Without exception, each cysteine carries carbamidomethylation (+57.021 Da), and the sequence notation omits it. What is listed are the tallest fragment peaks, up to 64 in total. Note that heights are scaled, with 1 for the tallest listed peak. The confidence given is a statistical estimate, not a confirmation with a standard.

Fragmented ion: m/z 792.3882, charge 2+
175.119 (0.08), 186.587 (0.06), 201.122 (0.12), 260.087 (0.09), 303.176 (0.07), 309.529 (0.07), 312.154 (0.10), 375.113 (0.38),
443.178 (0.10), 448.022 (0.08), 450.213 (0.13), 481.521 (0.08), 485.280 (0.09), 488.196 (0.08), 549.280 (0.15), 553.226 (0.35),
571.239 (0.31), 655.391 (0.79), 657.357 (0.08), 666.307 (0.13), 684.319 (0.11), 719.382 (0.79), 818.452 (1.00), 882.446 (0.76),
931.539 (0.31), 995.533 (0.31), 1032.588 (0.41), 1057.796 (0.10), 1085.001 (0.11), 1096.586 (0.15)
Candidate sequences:
1) SGDDLTIYGIVM[Oxidation]QR	confident, 99%
Mass error: -2.7 ppm | Matched intensity: 81% | Species: Homo sapiens | Residues whose order the peaks leave open: S1-D3, G9-I10
Matched peaks: 175.12 [y1], 260.09 [b3], 303.18 [y2], 375.11 [b4], 450.21 [y3], 485.28 [y4-CH4SO], 488.20 [b5], 549.28 [y4], 571.24 [b6-H2O], 655.39 [y6-CH4SO], 684.32 [b7-H2O], 719.38 [y6], 818.45 [y7-CH4SO], 882.45 [y7], 931.54 [y8-CH4SO], 995.53 [y8], 1032.59 [y9-CH4SO], 1096.59 [y9]

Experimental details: This one is from Homo sapiens. Cleaved with trypsin. Fragmentation | HCD.